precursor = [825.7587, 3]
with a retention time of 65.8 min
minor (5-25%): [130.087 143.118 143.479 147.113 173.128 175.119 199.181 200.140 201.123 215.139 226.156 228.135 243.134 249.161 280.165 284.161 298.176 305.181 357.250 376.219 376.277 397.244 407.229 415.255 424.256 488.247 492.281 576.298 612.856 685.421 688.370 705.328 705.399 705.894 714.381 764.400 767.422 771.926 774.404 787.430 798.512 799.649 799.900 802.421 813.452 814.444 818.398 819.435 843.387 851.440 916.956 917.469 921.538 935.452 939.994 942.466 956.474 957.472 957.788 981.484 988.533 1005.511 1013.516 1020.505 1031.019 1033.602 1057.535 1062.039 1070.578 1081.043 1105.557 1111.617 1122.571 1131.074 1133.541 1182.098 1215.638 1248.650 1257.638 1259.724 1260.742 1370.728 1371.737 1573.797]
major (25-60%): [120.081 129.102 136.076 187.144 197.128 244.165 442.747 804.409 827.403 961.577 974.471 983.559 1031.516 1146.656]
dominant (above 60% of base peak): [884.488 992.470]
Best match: ITTVLN[Deamidated]MKPEEILGMVEEAAGTK
Estimated confidence: 98%
Chemical formula: C107H183N25O37S2; Monoisotopic mass: 2474.2648 Da; Mass error: -4.3 ppm; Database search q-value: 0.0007; Residues the ladder does not order: I1-T2, T3-V4, K8-E11, V16-E17, E18-A19, G21-T22
Identified fragments:
129.102  y1-H2O
130.087  y1-NH3
147.113  y1
187.144  a2
197.128  b2-H2O
215.139  b2
298.176  b3-H2O
305.181  y3
376.219  y4
397.244  b4-H2O
415.255  b4
442.747  b8-H2O++
576.298  y6
774.404  b7
804.409  y8
851.440  y16++
884.488  b8-H2O
916.956  y17++
935.452  y9
974.471  y18++
992.470  y10
1031.019  y19++
1031.516  y19++ isotope
1105.557  y11
1122.571  y21-NH3++
1131.074  y21++
1257.638  b11
1370.728  b12
1371.737  b12 isotope

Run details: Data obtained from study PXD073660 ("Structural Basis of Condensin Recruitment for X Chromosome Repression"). The sample under study is from Caenorhabditis elegans. Sample details: treatment: BS3 cross-linking; dose: 0.5 mM BS3; extract: in-gel trypsin digest of cross-linked bands. Proteolytic enzyme: trypsin. Analysis was carried out on Orbitrap Ascend.